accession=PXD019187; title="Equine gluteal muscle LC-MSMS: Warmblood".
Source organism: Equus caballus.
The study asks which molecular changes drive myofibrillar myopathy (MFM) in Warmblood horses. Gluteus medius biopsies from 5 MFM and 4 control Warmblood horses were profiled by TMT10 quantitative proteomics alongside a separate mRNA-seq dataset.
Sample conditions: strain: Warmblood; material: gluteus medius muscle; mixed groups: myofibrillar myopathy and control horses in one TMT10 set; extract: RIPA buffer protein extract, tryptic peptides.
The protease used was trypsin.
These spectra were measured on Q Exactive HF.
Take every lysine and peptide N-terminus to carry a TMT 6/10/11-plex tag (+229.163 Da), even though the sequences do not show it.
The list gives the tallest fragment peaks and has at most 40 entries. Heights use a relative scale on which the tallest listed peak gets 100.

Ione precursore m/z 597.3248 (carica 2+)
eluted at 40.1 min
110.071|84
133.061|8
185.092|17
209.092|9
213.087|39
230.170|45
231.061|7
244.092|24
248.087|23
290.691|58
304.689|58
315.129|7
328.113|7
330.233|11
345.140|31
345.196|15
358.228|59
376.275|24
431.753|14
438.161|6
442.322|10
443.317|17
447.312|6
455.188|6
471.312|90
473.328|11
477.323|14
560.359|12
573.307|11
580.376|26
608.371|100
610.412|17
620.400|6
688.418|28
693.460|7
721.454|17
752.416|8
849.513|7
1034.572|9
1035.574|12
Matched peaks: 110.071 H immonium, 133.061 y1+, 185.092 internal PD-CO, 213.087 internal PD, 230.170 cleaved tag, 231.061 y2-NH3+, 248.087 y2+, 328.113 y3-NH3+, 330.233 a1+, 345.140 y3+, 358.228 b1+, 443.317 a2+, 455.188 y4-H2O+, 471.312 b2+, 580.376 a3+, 608.371 b3+, 693.460 a4+, 721.454 b4+, 849.513 b5+
Rank 1: QIHIQPDN - near certain, 99%
PTMs: only the fixed ones
Formula: C49[13C]4H85N14[15N]O16
Error: -4.4 ppm
Matched intensity: 63%
Bond coverage: 7 of 7
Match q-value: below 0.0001
Protein: F-actin-capping protein subunit beta (CAPZB, A0A3Q2HL82)
Taxon: Equus caballus
Order not fixed by the main ion series: none